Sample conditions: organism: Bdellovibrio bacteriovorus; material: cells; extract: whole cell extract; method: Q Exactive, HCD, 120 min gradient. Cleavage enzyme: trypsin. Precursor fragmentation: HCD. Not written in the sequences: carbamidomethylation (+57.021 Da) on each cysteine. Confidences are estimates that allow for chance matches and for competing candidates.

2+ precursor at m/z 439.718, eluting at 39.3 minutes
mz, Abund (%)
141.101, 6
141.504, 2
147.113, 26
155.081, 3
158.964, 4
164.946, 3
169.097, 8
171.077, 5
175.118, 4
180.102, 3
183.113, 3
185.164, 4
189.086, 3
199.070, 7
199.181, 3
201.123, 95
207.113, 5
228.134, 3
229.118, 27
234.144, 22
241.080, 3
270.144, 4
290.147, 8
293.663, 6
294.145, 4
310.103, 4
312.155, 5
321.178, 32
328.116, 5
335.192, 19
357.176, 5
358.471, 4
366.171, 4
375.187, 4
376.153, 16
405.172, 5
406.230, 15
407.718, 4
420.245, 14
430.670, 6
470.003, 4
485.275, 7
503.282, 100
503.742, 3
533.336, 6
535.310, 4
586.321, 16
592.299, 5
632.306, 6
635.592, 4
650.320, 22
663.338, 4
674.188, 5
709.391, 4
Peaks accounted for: 147.113 [y1 +K], 234.144 [y2 +S], 335.192 [y3 +T], 406.230 [y4 +A], 503.282 [y5 +P], 650.320 [y6 +M(ox)], 229.118 [b2 +DL], 376.153 [b3 +M(ox)], 485.275 [y5-H2O], 586.321 [y6-CH4SO], 632.306 [y6-H2O], 312.155 [b3-CH4SO], 201.123 [a2], 407.718 [precursor-CH4SO++], 141.101 [int(PA-CO)], 169.097 [int(PA)], 171.077 [int(TS-H2O)], 189.086 [int(TS)], 270.144 [int(PAT)], 357.176 [int(PATS)]
Possible peptides:
* DLM(ox)PATSK	99%
Mods: oxidation on M3
Formula: C36H63N9O14S
Bond coverage: 6 of 7
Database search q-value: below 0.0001
Measured neutral mass: 877.421 Da